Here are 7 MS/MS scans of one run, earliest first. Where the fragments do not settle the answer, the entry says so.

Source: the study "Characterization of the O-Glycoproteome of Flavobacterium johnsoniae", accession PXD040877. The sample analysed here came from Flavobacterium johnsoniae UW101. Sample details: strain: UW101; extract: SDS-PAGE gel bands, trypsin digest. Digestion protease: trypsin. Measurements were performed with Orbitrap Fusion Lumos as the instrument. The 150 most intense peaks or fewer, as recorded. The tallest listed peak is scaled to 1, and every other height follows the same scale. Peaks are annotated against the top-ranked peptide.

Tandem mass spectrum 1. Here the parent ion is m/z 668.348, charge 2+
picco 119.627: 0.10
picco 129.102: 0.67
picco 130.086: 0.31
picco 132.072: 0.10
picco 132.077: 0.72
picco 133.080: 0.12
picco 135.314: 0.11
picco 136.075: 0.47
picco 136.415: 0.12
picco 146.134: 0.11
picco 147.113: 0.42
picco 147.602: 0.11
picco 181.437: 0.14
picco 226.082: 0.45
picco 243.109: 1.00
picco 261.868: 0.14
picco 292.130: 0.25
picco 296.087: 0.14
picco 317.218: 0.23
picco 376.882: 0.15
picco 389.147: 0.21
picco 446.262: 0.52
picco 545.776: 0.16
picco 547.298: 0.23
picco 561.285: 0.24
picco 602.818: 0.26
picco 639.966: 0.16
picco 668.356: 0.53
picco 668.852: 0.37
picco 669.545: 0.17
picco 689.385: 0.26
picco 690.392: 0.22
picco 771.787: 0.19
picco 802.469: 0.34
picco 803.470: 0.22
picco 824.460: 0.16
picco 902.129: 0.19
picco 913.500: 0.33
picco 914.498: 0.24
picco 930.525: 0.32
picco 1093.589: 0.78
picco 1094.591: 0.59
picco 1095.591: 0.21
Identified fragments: 129.10 y(1)-H2O, 130.09 y(1)-NH3, 136.08 immonium Y, 147.11 y(1), 226.08 b(2)-NH3, 243.11 b(2), 292.13 internal QY, 317.22 y(3), 389.15 b(3)-NH3, 446.26 y(4), 547.30 y(9)^2, 561.29 y(5), 602.82 y(10)-NH3^2, 689.39 y(6), 690.39 y(6) iso1, 802.47 y(7), 803.47 y(7) iso1, 913.50 y(8)-NH3, 914.50 y(8)-NH3 iso1, 930.53 y(8), 1093.59 y(9), 1094.59 y(9) iso1, 1095.59 y(9) iso2
Putative peptide: NQYQLKDEGIK
P(correct): 99%

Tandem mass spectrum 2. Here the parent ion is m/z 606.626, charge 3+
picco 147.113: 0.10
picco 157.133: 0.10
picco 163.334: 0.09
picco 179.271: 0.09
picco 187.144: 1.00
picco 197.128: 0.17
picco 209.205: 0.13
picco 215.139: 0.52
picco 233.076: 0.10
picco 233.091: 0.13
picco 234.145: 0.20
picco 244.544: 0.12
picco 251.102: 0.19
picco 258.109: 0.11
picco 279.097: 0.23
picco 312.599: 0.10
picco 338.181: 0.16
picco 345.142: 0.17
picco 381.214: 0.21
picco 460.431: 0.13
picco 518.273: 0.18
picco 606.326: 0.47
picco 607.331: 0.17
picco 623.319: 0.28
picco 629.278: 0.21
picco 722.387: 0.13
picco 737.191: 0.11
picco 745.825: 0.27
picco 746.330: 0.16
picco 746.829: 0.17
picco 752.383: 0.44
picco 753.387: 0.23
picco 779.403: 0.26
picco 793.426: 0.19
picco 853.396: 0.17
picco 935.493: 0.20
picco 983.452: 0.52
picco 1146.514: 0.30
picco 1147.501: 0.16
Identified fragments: 147.11 y(1), 187.14 a(2), 197.13 b(2)-H2O, 215.14 b(2), 234.15 y(2), 345.14 internal TDQ, 381.21 y(3), 518.27 y(4), 629.28 y(10)-NH3^2, 745.83 y(12)^2, 746.33 y(12)^2 iso1, 746.83 y(12)^2 iso2, 752.38 y(6), 753.39 y(6) iso1, 983.45 y(8), 1146.51 y(9)
Putative peptide: LTITDQYGC(+71.04)PHHFSK
P(correct): 75%

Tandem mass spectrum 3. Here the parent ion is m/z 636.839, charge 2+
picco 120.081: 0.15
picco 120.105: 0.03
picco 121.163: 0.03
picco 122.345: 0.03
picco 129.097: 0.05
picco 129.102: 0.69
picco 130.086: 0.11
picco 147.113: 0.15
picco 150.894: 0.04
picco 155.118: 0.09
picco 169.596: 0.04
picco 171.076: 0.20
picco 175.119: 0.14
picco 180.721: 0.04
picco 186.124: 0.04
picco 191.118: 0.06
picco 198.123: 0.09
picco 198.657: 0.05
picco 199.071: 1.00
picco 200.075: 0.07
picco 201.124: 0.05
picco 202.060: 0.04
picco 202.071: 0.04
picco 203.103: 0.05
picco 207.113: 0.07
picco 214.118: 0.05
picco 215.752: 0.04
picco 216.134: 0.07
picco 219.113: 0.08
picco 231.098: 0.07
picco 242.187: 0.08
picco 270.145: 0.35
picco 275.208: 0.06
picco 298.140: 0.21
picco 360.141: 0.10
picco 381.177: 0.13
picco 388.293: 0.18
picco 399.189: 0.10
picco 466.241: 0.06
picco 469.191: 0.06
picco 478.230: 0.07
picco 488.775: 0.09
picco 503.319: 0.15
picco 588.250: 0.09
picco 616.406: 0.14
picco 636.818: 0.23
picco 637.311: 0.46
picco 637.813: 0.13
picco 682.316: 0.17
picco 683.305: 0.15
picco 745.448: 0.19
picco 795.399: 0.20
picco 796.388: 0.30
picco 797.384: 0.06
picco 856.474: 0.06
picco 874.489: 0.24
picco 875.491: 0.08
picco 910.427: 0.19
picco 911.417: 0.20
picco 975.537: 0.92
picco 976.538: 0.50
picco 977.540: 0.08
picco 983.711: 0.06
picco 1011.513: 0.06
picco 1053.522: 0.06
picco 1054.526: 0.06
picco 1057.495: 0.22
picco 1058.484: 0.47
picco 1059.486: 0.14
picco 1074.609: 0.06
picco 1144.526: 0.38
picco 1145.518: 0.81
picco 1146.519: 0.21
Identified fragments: 129.10 y(1)-H2O, 130.09 y(1)-NH3, 147.11 y(1), 171.08 a(2), 199.07 b(2), 200.08 b(2) iso1, 201.12 internal VT, 203.10 internal TE-CO, 231.10 internal TE, 242.19 internal LK, 270.15 a(3), 275.21 y(2), 298.14 b(3), 360.14 internal TEE, 381.18 b(4)-H2O, 388.29 y(3), 399.19 b(4), 503.32 y(4), 616.41 y(5), 745.45 y(6), 856.47 y(7)-H2O, 874.49 y(7), 875.49 y(7) iso1, 975.54 y(8), 976.54 y(8) iso1, 977.54 y(8) iso2, 1074.61 y(9)
Putative peptide: (+26.02)-DGVTEEIDLKK
P(correct): 85%

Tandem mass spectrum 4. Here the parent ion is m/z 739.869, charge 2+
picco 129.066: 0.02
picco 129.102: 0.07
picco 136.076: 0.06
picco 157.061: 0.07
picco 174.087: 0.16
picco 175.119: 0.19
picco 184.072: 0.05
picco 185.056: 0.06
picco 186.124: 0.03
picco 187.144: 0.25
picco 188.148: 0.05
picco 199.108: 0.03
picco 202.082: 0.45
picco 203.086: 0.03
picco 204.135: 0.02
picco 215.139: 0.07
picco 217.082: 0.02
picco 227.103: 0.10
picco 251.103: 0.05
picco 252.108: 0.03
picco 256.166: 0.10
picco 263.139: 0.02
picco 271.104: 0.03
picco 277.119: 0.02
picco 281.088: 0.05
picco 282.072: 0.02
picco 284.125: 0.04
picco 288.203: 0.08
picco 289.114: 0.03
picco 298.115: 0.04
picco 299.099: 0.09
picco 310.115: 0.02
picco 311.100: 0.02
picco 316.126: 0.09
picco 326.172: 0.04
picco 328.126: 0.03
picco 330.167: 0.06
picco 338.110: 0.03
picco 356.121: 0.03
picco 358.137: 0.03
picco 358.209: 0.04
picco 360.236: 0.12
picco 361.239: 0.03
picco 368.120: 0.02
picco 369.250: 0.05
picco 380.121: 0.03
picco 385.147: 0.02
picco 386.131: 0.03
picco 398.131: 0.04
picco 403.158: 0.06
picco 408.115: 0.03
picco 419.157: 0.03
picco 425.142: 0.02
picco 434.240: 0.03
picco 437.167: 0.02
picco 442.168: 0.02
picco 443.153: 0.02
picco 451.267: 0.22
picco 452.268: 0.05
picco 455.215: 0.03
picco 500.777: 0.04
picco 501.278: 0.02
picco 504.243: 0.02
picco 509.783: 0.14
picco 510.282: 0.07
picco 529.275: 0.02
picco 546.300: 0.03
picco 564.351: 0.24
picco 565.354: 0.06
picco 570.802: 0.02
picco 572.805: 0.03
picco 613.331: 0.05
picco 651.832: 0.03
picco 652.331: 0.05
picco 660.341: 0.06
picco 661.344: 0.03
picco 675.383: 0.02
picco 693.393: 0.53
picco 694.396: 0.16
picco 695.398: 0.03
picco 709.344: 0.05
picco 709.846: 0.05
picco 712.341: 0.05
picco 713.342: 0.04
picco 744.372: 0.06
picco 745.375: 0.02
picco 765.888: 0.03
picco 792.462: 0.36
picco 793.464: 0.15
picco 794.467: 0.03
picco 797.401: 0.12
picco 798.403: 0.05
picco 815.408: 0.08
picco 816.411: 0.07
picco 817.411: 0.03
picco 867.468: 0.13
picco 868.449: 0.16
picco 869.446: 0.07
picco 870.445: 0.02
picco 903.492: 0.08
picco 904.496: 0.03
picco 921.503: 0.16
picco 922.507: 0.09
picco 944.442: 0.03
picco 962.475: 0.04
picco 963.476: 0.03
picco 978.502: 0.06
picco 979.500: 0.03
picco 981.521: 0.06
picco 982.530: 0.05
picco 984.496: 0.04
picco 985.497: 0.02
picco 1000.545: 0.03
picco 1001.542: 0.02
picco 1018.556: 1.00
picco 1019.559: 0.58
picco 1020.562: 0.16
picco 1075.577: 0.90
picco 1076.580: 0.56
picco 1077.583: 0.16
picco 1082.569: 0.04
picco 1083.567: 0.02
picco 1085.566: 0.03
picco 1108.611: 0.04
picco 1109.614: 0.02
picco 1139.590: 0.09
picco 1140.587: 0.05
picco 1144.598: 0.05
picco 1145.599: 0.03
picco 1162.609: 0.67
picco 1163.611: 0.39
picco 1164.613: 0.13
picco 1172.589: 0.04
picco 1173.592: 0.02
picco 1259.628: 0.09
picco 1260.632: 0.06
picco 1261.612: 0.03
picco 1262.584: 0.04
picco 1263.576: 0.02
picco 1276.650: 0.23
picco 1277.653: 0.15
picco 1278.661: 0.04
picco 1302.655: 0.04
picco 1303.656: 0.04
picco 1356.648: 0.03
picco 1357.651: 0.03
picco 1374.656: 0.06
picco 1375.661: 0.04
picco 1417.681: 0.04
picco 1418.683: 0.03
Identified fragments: 136.08 immonium Y, 174.09 a(2), 175.12 y(1), 184.07 b(2)-H2O, 185.06 b(2)-NH3, 199.11 internal PE-CO, 202.08 b(2), 203.09 b(2) iso1, 227.10 internal PE, 271.10 internal SNS-H2O, 284.13 internal GPE, 288.20 y(2), 289.11 internal SNS, 298.12 b(3)-H2O, 299.10 b(3)-NH3, 316.13 b(3), 326.17 internal PEV, 385.15 b(4)-H2O, 386.13 b(4)-NH3, 403.16 b(4), 434.24 y(3)-NH3, 442.17 b(5)-H2O, 443.15 b(5)-NH3, 451.27 y(3), 452.27 y(3) iso1, 455.22 internal PEVE, 500.78 y(8)-H2O^2, 501.28 y(8)-H2O^2 iso1, 509.78 y(8)^2, 510.28 y(8)^2 iso1, 564.35 y(4), 565.35 y(4) iso1, 572.81 y(10)-H2O^2, 675.38 y(5)-H2O, 693.39 y(5), 694.40 y(5) iso1, 695.40 y(5) iso2, 792.46 y(6), 793.46 y(6) iso1, 794.47 y(6) iso2, 903.49 y(7)-H2O, 904.50 y(7)-H2O iso1, 921.50 y(7), 922.51 y(7) iso1, 1000.55 y(8)-H2O, 1001.54 y(8)-H2O iso1, 1018.56 y(8), 1019.56 y(8) iso1, 1020.56 y(8) iso2, 1075.58 y(9), 1076.58 y(9) iso1, 1077.58 y(9) iso2, 1144.60 y(10)-H2O, 1145.60 y(10)-H2O iso1, 1162.61 y(10), 1163.61 y(10) iso1, 1164.61 y(10) iso2, 1259.63 y(11)-NH3, 1260.63 y(11)-NH3 iso1, 1276.65 y(11), 1277.65 y(11) iso1, 1278.66 y(11) iso2
Putative peptide: NSNSGPEVEIYLR selected as M+1
P(correct): 99%

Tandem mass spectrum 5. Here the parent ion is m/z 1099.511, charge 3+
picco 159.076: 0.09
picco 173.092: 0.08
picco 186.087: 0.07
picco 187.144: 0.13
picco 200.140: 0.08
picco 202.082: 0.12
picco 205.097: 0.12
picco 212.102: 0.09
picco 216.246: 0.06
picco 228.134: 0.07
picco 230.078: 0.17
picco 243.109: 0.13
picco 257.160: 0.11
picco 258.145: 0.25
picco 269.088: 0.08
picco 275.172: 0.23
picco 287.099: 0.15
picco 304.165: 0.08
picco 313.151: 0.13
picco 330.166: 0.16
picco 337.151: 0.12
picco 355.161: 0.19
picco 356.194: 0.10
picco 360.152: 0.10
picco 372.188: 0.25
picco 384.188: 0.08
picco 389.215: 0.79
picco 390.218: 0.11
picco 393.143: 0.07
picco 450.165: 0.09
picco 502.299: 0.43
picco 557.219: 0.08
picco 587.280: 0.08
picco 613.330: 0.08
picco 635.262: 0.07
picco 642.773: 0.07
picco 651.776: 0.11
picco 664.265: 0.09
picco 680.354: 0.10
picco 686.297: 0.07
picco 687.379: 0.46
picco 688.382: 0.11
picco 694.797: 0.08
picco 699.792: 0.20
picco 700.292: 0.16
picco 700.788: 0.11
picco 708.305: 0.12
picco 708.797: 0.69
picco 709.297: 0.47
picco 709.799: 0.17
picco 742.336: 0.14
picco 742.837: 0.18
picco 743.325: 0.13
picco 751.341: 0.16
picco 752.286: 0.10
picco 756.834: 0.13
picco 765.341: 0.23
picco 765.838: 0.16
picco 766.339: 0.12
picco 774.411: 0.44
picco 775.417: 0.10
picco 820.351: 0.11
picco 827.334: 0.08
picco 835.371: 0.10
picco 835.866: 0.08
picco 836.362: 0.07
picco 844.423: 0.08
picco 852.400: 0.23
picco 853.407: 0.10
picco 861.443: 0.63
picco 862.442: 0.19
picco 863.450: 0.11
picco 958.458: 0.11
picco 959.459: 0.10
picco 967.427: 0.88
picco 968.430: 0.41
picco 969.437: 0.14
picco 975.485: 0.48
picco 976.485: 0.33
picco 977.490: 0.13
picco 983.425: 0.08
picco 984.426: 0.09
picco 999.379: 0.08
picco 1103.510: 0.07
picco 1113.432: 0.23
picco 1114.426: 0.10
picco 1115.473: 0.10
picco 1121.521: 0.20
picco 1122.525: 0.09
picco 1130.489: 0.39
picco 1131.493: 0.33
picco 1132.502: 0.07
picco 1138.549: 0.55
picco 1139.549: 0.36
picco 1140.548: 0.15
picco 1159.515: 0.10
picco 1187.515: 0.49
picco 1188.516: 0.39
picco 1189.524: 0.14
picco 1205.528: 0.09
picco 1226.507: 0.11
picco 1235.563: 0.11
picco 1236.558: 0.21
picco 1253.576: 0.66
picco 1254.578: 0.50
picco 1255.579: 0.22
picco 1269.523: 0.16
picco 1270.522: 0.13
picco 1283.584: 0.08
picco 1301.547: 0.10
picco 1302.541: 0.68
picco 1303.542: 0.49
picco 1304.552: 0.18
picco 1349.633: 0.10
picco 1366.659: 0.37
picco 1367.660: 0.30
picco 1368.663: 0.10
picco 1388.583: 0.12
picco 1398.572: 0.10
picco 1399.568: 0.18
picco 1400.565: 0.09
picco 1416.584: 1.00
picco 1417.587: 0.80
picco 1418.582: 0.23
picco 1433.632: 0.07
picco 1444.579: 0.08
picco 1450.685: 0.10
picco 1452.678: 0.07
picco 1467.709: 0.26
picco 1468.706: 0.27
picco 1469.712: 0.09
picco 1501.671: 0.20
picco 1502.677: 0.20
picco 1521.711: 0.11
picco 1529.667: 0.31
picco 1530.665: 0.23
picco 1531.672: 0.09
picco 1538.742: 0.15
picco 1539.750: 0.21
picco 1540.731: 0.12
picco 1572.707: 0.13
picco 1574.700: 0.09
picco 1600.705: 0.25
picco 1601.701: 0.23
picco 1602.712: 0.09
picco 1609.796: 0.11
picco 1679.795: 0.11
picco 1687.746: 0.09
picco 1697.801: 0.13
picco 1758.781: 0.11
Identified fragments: 159.08 internal AS, 173.09 internal AT, 186.09 internal GQ, 200.14 internal NI-CO, 202.08 internal NS, 205.10 b(2), 228.13 internal NI, 230.08 internal N(+0.98)N, 243.11 internal NQ, 257.16 y(2)-H2O, 258.15 y(2)-NH3, 275.17 y(2), 287.10 internal GN(+0.98)N, 304.17 b(3), 330.17 internal TLD, 356.19 internal QIN, 360.15 internal SSGQ, 372.19 y(3)-NH3, 389.22 y(3), 390.22 y(3) iso1, 393.14 internal DYN, 450.17 internal YGN(+0.98)N, 502.30 y(4), 613.33 y(5)-NH3, 642.77 b(12)-H2O^2, 651.78 b(12)^2, 680.35 b(6), 687.38 y(6), 688.38 y(6) iso1, 699.79 b(13)-H2O^2, 700.29 b(13)-H2O^2 iso1, 700.79 b(13)-H2O^2 iso2, 708.80 b(13)^2, 709.30 b(13)^2 iso1, 709.80 b(13)^2 iso2, 765.34 b(14)^2, 765.84 b(14)^2 iso1, 766.34 b(14)^2 iso2, 774.41 y(7), 775.42 y(7) iso1, 835.37 b(8)-NH3, 844.42 y(8)-NH3, 852.40 b(8), 853.41 b(8) iso1, 861.44 y(8), 862.44 y(8) iso1, 863.45 y(8) iso2, 958.46 y(9)-NH3, 959.46 y(9)-NH3 iso1, 967.43 b(9), 968.43 b(9) iso1, 969.44 b(9) iso2, 975.49 y(9), 976.49 y(9) iso1, 977.49 y(9) iso2, 1121.52 y(10)-NH3, 1122.53 y(10)-NH3 iso1, 1130.49 b(10), 1131.49 b(10) iso1, 1132.50 b(10) iso2, 1138.55 y(10), 1139.55 y(10) iso1, 1140.55 y(10) iso2, 1159.52 a(11), 1187.52 b(11), 1188.52 b(11) iso1, 1189.52 b(11) iso2, 1235.56 y(11)-H2O, 1236.56 y(11)-NH3, 1253.58 y(11), 1254.58 y(11) iso1, 1255.58 y(11) iso2, 1302.54 b(12), 1303.54 b(12) iso1, 1304.55 b(12) iso2, 1349.63 y(12)-NH3, 1366.66 y(12), 1367.66 y(12) iso1, 1368.66 y(12) iso2, 1388.58 a(13), 1398.57 b(13)-H2O, 1399.57 b(13)-NH3, 1400.57 b(13)-NH3 iso1, 1416.58 b(13), 1417.59 b(13) iso1, 1418.58 b(13) iso2, 1450.69 y(13)-NH3, 1467.71 y(13), 1468.71 y(13) iso1, 1469.71 y(13) iso2, 1501.67 a(14), 1502.68 a(14) iso1, 1521.71 y(14)-NH3, 1529.67 b(14), 1530.67 b(14) iso1, 1531.67 b(14) iso2, 1538.74 y(14), 1539.75 y(14) iso1, 1572.71 a(15), 1600.71 b(15), 1601.70 b(15) iso1, 1602.71 b(15) iso2, 1609.80 y(15), 1679.80 y(16)-NH3, 1687.75 b(16), 1758.78 b(17)
Putative peptide: FGVGYRGDDYGN(+0.98)NIASAATLDYNSSGQINQK
P(correct): 95%

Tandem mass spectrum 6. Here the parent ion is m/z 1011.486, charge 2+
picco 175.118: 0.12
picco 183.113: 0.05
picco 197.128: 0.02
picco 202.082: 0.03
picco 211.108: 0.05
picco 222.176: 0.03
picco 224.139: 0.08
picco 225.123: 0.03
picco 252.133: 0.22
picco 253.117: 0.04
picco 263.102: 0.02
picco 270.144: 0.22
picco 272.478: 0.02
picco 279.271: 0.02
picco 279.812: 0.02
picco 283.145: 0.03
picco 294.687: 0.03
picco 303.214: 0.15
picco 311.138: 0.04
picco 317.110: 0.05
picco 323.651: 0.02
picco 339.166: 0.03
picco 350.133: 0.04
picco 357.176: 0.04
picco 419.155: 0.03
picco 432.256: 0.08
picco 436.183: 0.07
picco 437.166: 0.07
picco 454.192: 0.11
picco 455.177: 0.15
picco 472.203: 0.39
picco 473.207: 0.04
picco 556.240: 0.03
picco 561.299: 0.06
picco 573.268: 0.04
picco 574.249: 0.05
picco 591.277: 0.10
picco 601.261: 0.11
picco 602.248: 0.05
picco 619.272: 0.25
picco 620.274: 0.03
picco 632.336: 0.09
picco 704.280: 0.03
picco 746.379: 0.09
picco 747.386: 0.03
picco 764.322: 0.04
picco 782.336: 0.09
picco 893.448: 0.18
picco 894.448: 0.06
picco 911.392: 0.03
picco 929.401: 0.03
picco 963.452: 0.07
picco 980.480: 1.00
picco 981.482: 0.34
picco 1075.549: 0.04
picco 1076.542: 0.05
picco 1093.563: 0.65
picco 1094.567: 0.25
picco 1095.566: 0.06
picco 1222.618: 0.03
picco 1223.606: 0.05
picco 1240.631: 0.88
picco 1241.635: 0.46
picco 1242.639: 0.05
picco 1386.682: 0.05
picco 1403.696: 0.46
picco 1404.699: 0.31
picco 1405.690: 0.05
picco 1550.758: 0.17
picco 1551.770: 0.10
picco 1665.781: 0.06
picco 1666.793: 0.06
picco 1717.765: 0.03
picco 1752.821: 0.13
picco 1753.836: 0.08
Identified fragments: 175.12 y(1), 202.08 internal NS, 252.13 b(2)-H2O, 253.12 b(2)-NH3, 263.10 internal DF, 270.14 b(2), 283.15 internal FY-CO, 303.21 y(2), 311.14 internal FY, 317.11 internal NSD, 339.17 b(3)-H2O, 350.13 internal SDF, 357.18 b(3), 432.26 y(3), 454.19 b(4)-H2O, 455.18 b(4)-NH3, 472.20 b(4), 473.21 b(4) iso1, 561.30 y(4), 591.28 a(5), 601.26 b(5)-H2O, 602.25 b(5)-NH3, 619.27 b(5), 620.27 b(5) iso1, 632.34 y(5), 746.38 y(6), 747.39 y(6) iso1, 764.32 b(6)-H2O, 782.34 b(6), 893.45 y(7), 894.45 y(7) iso1, 911.39 b(7)-H2O, 929.40 b(7), 963.45 y(8)-NH3, 980.48 y(8), 981.48 y(8) iso1, 1075.55 y(9)-H2O, 1076.54 y(9)-NH3, 1093.56 y(9), 1094.57 y(9) iso1, 1095.57 y(9) iso2, 1222.62 y(10)-H2O, 1223.61 y(10)-NH3, 1240.63 y(10), 1241.64 y(10) iso1, 1242.64 y(10) iso2, 1403.70 y(11), 1404.70 y(11) iso1, 1550.76 y(12), 1551.77 y(12) iso1, 1665.78 y(13), 1666.79 y(13) iso1, 1752.82 y(14), 1753.84 y(14) iso1
Putative peptide: (+42.01)-LNSDFYFISFNAEEKR
P(correct): 80%

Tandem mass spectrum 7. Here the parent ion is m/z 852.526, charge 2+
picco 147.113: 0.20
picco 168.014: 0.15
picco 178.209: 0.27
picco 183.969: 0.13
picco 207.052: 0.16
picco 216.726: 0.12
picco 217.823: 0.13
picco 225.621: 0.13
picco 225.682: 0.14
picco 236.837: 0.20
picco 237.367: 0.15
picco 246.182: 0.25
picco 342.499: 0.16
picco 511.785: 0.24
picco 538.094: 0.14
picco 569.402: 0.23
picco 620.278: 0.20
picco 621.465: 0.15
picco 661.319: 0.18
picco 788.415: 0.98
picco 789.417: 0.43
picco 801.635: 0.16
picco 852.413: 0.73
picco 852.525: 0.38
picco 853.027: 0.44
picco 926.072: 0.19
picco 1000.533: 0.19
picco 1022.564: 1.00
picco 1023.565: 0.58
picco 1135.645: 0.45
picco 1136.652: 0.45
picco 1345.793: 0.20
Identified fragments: 147.11 y(1), 246.18 y(2), 511.79 b(9)^2, 569.40 y(5), 852.53 prec^2, 853.03 prec^2 iso1, 1022.56 b(9), 1023.57 b(9) iso1, 1135.65 b(10), 1136.65 b(10) iso1, 1345.79 b(12)
Putative peptide: (+26.02)-RNPLLSSIDLPLLVK
P(correct): 30%